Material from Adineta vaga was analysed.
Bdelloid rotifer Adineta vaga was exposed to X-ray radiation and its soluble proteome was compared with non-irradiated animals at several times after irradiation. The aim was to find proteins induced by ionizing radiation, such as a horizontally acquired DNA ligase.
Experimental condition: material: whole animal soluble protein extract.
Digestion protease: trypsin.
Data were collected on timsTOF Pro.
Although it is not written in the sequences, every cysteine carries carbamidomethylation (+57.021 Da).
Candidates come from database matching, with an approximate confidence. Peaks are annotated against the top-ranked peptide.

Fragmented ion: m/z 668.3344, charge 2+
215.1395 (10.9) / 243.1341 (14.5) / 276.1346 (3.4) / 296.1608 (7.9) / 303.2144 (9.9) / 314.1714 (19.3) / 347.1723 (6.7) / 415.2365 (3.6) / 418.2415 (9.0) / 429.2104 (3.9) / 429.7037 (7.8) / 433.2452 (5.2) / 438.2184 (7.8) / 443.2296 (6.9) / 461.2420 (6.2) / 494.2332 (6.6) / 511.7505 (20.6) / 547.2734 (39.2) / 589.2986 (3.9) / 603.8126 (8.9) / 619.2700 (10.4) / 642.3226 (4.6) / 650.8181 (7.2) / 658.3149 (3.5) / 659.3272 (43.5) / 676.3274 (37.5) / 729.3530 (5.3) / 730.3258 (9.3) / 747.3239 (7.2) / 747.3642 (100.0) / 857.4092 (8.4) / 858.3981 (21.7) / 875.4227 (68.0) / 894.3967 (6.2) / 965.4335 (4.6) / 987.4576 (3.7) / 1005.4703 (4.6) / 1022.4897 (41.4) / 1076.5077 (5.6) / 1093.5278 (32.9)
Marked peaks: nothing assigned
Top candidate: no reliable match